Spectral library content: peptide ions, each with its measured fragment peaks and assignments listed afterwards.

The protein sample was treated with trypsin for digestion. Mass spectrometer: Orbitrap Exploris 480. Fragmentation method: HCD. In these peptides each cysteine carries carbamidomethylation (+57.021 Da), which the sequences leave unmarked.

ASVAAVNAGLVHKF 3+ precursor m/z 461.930
110.070 : 71 <imm. H>, 113.070 : 15, 115.086 : 23,
120.080 : 100 <imm. F>, 129.101 : 92, 130.086 : 25,
131.080 : 56 <a2>, 136.075 : 37, 141.065 : 14 <b2-H2O>,
143.081 : 30, 143.117 : 96, 147.112 : 47,
157.132 : 32, 158.091 : 19, 159.076 : 59 <b2>,
159.092 : 18, 159.111 : 62, 169.096 : 14,
169.133 : 23, 170.060 : 15, 171.112 : 70,
173.128 : 14, 175.118 : 44, 185.127 : 18,
185.163 : 13, 186.087 : 12, 187.106 : 24,
197.127 : 48, 201.104 : 12, 201.125 : 13,
209.103 : 17, 214.117 : 17, 215.138 : 52,
233.163 : 15, 237.133 : 14, 240.132 : 47 <b3-H2O>,
242.148 : 46 <internal VAA>, 258.144 : 24 <b3>, 266.159 : 50,
285.154 : 20 <internal AVN>, 294.180 : 35 <y2>, 311.170 : 14 <b4-H2O>,
329.179 : 16 <b4>, 340.183 : 32, 341.014 : 15,
356.190 : 14 <internal AAVN>, 359.026 : 56, 429.085 : 25,
431.237 : 56 <y3>, 451.265 : 24, 530.307 : 16 <y4>,
535.332 : 12, 552.287 : 16, 564.320 : 20,
582.303 : 30, 678.383 : 14, 679.350 : 52,
700.412 : 34 <y6>, 720.408 : 18, 771.448 : 30 <y7>,
809.436 : 12, 868.460 : 12 <y8-NH3>, 885.487 : 61 <y8>,
984.562 : 12 <y9>
Posterior probability: 99%

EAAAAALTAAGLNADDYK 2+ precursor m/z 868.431
110.070 : 17, 115.086 : 9 <internal AA-CO>, 120.080 : 24,
129.101 : 62 <y1-H2O>, 130.085 : 10 <y1-NH3>, 136.075 : 44 <imm. Y>,
143.080 : 11 <internal AA>, 143.117 : 8, 147.112 : 24 <y1>,
169.096 : 10, 169.132 : 11, 173.092 : 11 <a2>,
175.118 : 13, 186.087 : 9 <internal NA>, 187.107 : 10,
197.127 : 9 <internal LT-H2O>, 201.085 : 19 <b2>, 201.122 : 14,
212.101 : 13, 213.158 : 9, 214.117 : 23 <internal AAA>,
215.138 : 15 <internal LT>, 226.117 : 18, 227.099 : 16,
231.096 : 9, 243.132 : 13, 244.128 : 8 <a3>,
253.091 : 12, 254.112 : 15 <b3-H2O>, 272.122 : 33 <b3>,
285.154 : 26 <internal GLN>, 297.153 : 10, 298.138 : 10,
310.173 : 13 <y2>, 325.147 : 20 <b4-H2O>, 343.159 : 23 <b4>,
356.190 : 11 <internal AGLN>, 369.176 : 10, 386.200 : 9 <a5>,
396.183 : 20 <b5-H2O>, 414.192 : 24 <b5>, 457.240 : 10 <a6>,
467.225 : 10 <b6-H2O>, 485.231 : 20 <b6>, 611.268 : 9 <y5>,
681.354 : 9 <b8-H2O>, 722.304 : 100, 725.301 : 17 <y6>,
737.838 : 11, 776.364 : 10, 838.379 : 9 <y7>,
841.372 : 15, 850.424 : 12, 851.398 : 9,
895.407 : 37 <y8>, 911.539 : 10, 966.444 : 36 <y9>,
1037.483 : 35 <y10>, 1138.527 : 55 <y11>, 1251.608 : 33 <y12>,
1322.651 : 28 <y13>, 1363.618 : 16, 1364.618 : 18,
1393.680 : 14 <y14>
Posterior probability: 99%

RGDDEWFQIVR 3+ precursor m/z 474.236
110.071 : 15, 112.085 : 5 <imm. R-NH3>, 115.085 : 5,
120.069 : 5, 120.080 : 100 <imm. F>, 129.101 : 38,
130.064 : 19, 130.085 : 12, 132.080 : 5,
132.101 : 14, 133.042 : 6, 136.075 : 22,
141.101 : 8, 143.116 : 8, 147.112 : 22,
155.117 : 5, 158.091 : 7 <y1-NH3>, 159.075 : 5,
159.090 : 51 <imm. W>, 169.131 : 5, 170.058 : 7,
171.111 : 5, 173.127 : 12, 175.086 : 6,
175.118 : 38 <y1>, 177.100 : 5, 183.111 : 5,
185.164 : 5, 187.085 : 8, 187.106 : 10,
187.141 : 5, 197.126 : 10, 199.179 : 14,
200.137 : 13, 201.122 : 17, 215.137 : 9,
217.131 : 5, 227.173 : 6, 228.133 : 6,
229.115 : 7, 233.162 : 5, 249.160 : 5,
257.158 : 11 <y2-NH3>, 260.193 : 6, 261.158 : 6,
274.186 : 29 <y2>, 276.131 : 5 <internal FQ>, 294.177 : 5,
352.228 : 5, 361.195 : 7, 387.269 : 13 <y3>,
444.178 : 23 <b4>, 498.296 : 9 <y4-NH3>, 515.325 : 29 <y4>,
536.296 : 5, 543.247 : 5, 545.224 : 10 <a5>,
573.220 : 35 <b5>, 619.305 : 6, 662.394 : 23 <y5>,
720.394 : 10, 722.367 : 6, 731.301 : 12 <a6>,
759.300 : 19 <b6>
Posterior probability: 99%

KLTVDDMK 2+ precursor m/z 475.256
110.071 : 14, 115.086 : 6, 120.081 : 32,
127.086 : 14, 129.102 : 100 <y1-H2O>, 130.086 : 17 <y1-NH3>,
131.080 : 6, 133.043 : 10, 136.076 : 10,
143.117 : 8, 147.112 : 39 <y1>, 149.074 : 5,
157.133 : 6, 158.092 : 8, 159.075 : 8,
159.089 : 8, 171.076 : 7, 173.128 : 9,
175.090 : 10, 175.119 : 37, 176.106 : 5,
185.128 : 5, 187.108 : 23, 187.143 : 13,
189.069 : 11, 197.128 : 5, 197.164 : 8,
200.140 : 5, 201.123 : 12, 203.083 : 5,
212.104 : 5, 213.085 : 5, 215.140 : 8,
221.129 : 7, 229.118 : 5, 234.091 : 10,
244.092 : 5, 246.180 : 5, 248.161 : 5,
274.187 : 8, 278.153 : 25 <y2>, 288.201 : 5,
333.189 : 5, 388.198 : 6, 393.176 : 5 <y3>,
417.732 : 8, 431.171 : 6, 448.230 : 8,
458.272 : 22, 488.319 : 9, 508.205 : 7 <y4>,
534.266 : 8, 563.262 : 12, 617.347 : 5,
633.336 : 6, 672.363 : 7, 676.316 : 8,
678.340 : 5, 690.356 : 25, 708.321 : 20 <y6>,
746.404 : 12, 791.404 : 9, 803.383 : 5,
821.406 : 14 <y7>
Posterior probability: 99%